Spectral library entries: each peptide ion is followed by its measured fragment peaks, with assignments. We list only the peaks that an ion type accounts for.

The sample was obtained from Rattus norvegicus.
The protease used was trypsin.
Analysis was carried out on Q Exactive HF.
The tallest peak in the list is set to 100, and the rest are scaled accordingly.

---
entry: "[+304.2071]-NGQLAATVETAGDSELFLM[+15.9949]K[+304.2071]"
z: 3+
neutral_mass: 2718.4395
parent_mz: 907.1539
mzs: [788.458, 859.497, 942.533, 717.422, 1041.601, 960.543, 598.355, 711.440, 451.320, 604.337, 1188.655, 534.357, 794.510, 647.441, 1059.612, 858.507, 1342.729, 1289.703, 971.592, 1359.723, 1271.691, 1295.718, 120.081, 330.166, 305.214, 312.155, 1170.644, 201.123, 233.165, 1417.762, 261.160, 1123.670, 1532.791, 419.257, 1100.636, 345.140, 689.426, 173.128, 1514.777, 1187.666, 1036.635, 217.082, 1430.754, 173.092, 229.118, 1619.816, 1238.698, 700.392, 771.431]
intensities: [100, 95, 83, 82, 74, 73, 54, 54, 53, 46, 42, 36, 35, 34, 33, 31, 25, 20, 17, 17, 16, 11, 10, 9, 8, 8, 7, 6, 6, 5, 5, 5, 5, 5, 5, 5, 5, 5, 5, 5, 4, 4, 4, 4, 4, 4, 3, 3, 3]
label: ["b5", "b6", "b7-H2O", "b4", "b8-H2O", "b7", "y2", "y3", "y1", "b3", "b9", "y2-CH4SO", "y4-CH4SO", "y3-CH4SO", "b8", "y4", "b11-H2O", "b10", "y5", "y9", "b10-H2O", "y9-CH4SO", "immonium F", "int TVE", "tag ion", "int TVE-H2O", "b9-H2O", "int TV", "int LF-CO", "b12", "int LF", "y7-CH4SO", "b13", "b1", "y6", "int TAGD", "a4", "int TV-CO", "b13-H2O", "y7", "y6-CH4SO", "int SE", "y10", "int AT", "int VE", "b14", "y8-CH4SO", "b4-NH3", "b5-NH3"]
ID confidence: almost certain, 99%

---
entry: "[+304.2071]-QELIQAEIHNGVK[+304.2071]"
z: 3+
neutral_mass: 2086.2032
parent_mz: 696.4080
mzs: [110.071, 788.484, 675.399, 1116.623, 721.453, 858.511, 451.320, 607.410, 916.542, 987.580, 2087.211, 562.316, 1229.704, 305.214, 841.485, 1537.828, 433.273, 550.388, 704.427, 1366.769, 1480.809, 252.109, 971.598, 1088.628, 1171.677, 647.405, 1282.712, 329.145, 251.150, 242.150]
intensities: [100, 96, 91, 79, 75, 67, 61, 54, 44, 43, 42, 38, 36, 22, 18, 14, 14, 13, 13, 13, 12, 12, 9, 9, 8, 8, 8, 7, 7, 7]
label: ["immonium H", "b4", "b3", "b7", "y4", "y5", "y1", "y3", "b5", "b6", "p", "b2", "b8", "tag ion", "y5-NH3", "b11", "b1", "y2", "y4-NH3", "b9", "b10", "int HN", "y6", "a7", "y8", "a3", "y9-NH3", "int QAE", "int IH", "int IQ"]
ID confidence: almost certain, 99%